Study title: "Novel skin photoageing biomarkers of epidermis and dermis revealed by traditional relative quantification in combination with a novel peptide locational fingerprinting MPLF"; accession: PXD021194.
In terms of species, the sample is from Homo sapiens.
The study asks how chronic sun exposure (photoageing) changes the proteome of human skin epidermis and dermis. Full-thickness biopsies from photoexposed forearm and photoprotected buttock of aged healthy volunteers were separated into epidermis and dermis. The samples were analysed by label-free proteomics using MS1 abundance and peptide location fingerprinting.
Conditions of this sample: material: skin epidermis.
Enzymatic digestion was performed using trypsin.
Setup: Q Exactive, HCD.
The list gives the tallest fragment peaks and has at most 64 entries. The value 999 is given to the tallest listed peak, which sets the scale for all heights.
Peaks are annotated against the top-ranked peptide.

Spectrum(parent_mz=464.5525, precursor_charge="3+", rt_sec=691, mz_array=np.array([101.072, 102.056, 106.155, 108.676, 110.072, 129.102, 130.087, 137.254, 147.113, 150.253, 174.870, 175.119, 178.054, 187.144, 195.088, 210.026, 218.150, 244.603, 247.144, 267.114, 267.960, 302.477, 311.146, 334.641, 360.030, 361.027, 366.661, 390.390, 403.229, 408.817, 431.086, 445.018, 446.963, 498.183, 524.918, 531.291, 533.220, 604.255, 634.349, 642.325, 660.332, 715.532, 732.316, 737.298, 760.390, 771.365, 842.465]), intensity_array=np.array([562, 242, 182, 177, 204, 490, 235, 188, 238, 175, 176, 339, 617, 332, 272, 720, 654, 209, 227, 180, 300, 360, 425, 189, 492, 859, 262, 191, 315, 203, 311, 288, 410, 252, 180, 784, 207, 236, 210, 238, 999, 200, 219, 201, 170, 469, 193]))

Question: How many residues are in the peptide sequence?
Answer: The peptide has 12 residues.

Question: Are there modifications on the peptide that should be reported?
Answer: None.

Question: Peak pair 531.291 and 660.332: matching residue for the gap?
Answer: The peaks are 129.041 apart, matching glutamate (E) with residue mass 129.043.

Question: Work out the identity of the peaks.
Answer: {"403.229": "y3 +LRD", "531.291": "y4 +Q", "660.332": "y5 +E", "195.088": "b3 2+ +NHH", "533.220": "b5 +GS", "267.114": "b5 2+", "604.255": "b6 +A", "732.316": "b7 +Q", "366.661": "b7 2+", "642.325": "y5-H2O", "771.365": "y6-NH3", "101.072": "imm Q", "102.056": "imm E", "110.072": "imm H"}

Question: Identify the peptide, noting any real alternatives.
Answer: NHHGSAQEQLRD
Match probability: 0.99
Alternatives: none

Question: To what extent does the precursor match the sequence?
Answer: From the calculated m/z, 464.5519, an error of +1.4 ppm follows.

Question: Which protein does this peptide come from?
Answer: Filaggrin (FLG, P20930), residues 2590 to 2601.

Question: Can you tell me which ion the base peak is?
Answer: The ion observed at m/z 660.332 is y5. It represents the last 5 residues (EQLRD), charge 1+.